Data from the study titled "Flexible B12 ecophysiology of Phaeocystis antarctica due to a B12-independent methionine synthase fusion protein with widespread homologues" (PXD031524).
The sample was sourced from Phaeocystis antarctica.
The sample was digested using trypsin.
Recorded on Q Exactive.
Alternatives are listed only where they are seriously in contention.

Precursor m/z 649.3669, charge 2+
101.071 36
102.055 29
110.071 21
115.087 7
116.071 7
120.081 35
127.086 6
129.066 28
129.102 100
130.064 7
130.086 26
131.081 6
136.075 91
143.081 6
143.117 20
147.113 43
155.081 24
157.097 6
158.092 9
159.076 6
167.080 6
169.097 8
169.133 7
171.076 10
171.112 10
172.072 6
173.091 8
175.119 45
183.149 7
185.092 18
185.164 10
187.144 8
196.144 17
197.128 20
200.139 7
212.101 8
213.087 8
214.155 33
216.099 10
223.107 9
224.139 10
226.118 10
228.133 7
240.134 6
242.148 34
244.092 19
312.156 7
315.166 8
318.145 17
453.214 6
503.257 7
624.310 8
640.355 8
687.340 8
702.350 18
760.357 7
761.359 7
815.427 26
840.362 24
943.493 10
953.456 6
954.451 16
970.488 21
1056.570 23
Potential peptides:
- QILQLAQAQER 99%
Modified residues: none
Formula: C55H96N18O18
Error: +3.3 ppm
Intensity explained: 27%
Cleavages seen: 6 of 10
Protein: Clp R domain-containing protein (PANT1444_LOCUS13541, A0A7S0HT39)
Protein positions: 688-698
Organism: Phaeocystis antarctica
Order not shown by the fragments: Q1-I2, A6-Q7, A8-E10
Peaks accounted for: a1 (101.071) | imm. E (102.055) | y1-NH3 (158.092) | y1 (175.119) | a2 (214.155) | b2-H2O (224.139) | b2 (242.148) | y4 (503.257) | precursor-H2O^2 (640.355) | y6 (702.350) | y7 (815.427) | y8 (943.493) | y9 (1056.570)